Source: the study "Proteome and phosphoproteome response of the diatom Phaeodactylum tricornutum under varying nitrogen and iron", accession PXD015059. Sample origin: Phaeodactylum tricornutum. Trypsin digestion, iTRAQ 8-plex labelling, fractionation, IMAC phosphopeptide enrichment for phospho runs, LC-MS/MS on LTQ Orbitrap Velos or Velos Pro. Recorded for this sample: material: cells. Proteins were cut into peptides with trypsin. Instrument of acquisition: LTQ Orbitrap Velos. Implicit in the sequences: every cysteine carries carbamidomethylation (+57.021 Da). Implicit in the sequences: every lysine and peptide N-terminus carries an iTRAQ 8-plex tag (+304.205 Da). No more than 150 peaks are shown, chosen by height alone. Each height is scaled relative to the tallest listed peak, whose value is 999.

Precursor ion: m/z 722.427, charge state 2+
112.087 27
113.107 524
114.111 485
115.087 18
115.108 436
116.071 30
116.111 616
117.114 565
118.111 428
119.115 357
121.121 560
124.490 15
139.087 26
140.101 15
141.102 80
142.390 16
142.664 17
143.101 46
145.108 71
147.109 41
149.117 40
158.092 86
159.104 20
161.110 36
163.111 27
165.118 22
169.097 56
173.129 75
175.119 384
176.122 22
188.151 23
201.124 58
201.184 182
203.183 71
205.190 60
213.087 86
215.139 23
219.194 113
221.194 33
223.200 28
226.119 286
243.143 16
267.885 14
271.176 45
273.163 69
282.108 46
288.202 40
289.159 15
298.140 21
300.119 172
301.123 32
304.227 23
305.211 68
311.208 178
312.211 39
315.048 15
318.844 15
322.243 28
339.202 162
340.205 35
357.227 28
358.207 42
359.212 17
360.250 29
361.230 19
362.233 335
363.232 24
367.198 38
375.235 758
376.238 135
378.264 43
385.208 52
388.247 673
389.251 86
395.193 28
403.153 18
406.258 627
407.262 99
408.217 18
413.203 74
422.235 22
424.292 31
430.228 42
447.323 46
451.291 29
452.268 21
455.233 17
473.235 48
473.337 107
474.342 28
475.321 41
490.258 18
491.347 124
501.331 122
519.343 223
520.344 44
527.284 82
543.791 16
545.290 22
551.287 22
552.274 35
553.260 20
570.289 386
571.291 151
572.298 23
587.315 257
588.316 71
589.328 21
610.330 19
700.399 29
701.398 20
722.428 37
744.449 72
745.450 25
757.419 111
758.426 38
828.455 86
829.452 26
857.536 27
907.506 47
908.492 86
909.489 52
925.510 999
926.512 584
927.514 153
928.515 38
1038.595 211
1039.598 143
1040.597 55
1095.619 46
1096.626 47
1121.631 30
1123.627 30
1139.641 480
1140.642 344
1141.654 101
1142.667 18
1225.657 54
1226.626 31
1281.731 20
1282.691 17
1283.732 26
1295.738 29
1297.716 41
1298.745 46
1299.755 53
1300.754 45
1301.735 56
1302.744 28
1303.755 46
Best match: TIPAGIPDSLR
Probability: 99%
Mods: only the fixed ones; Calculated mass: 1442.8400 Da; Explained intensity: 71%; Backbone bonds with an ion: 10 of 10; Protein: Uncharacterized protein (PTTT1_LOCUS42835, A0A8J9X8H9); Position in protein: 2-12; Taxon: Phaeodactylum tricornutum; Neutral mass: 1442.839 Da; Order not shown by the fragments: none
Explained peaks:
| m/z | ion |
|---|---|
| 112.087 | immonium R-NH3 |
| 113.107 | reporter |
| 114.111 | reporter |
| 115.108 | reporter |
| 116.111 | reporter |
| 117.114 | reporter |
| 118.111 | reporter |
| 119.115 | reporter |
| 121.121 | reporter |
| 141.102 | internal-PA-CO |
| 158.092 | y1-NH3 |
| 169.097 | internal-PA |
| 173.129 | internal-SL-CO |
| 175.119 | y1 |
| 176.122 | y1 M+1 |
| 201.124 | internal-SL |
| 213.087 | internal-PD |
| 226.119 | internal-PAG |
| 271.176 | y2-NH3 |
| 282.108 | internal-PDS-H2O |
| 288.202 | y2 |
| 300.119 | internal-PDS |
| 301.123 | internal-PDS M+1 |
| 305.211 | cleaved tag |
| 339.202 | internal-IPAG |
| 340.205 | internal-IPAG M+1 |
| 357.227 | y3-H2O |
| 358.207 | y3-NH3 |
| 359.212 | y3-NH3 M+1 |
| 375.235 | y3 |
| 376.238 | y3 M+1 |
| 378.264 | a1 |
| 406.258 | b1 |
| 407.262 | b1 M+1 |
| 413.203 | internal-IPDS |
| 473.235 | y4-NH3 |
| 490.258 | y4 |
| 491.347 | a2 |
| 501.331 | b2-H2O |
| 519.343 | b2 |
| 520.344 | b2 M+1 |
| 570.289 | y5-NH3 |
| 571.291 | y5-NH3 M+1 |
| 572.298 | y5-NH3 M+2 |
| 587.315 | y5 |
| 588.316 | y5 M+1 |
| 700.399 | y6 |
| 701.398 | y6 M+1 |
| 722.428 | prec^2 |
| 744.449 | b5 |
| 745.450 | b5 M+1 |
| 757.419 | y7 |
| 758.426 | y7 M+1 |
| 828.455 | y8 |
| 829.452 | y8 M+1 |
| 857.536 | b6 |
| 907.506 | y9-H2O |
| 908.492 | y9-NH3 |
| 909.489 | y9-NH3 M+1 |
| 925.510 | y9 |
| 926.512 | y9 M+1 |
| 927.514 | y9 M+2 |
| 928.515 | y9 M+3 |
| 1038.595 | y10 |
| 1039.598 | y10 M+1 |
| 1040.597 | y10 M+2 |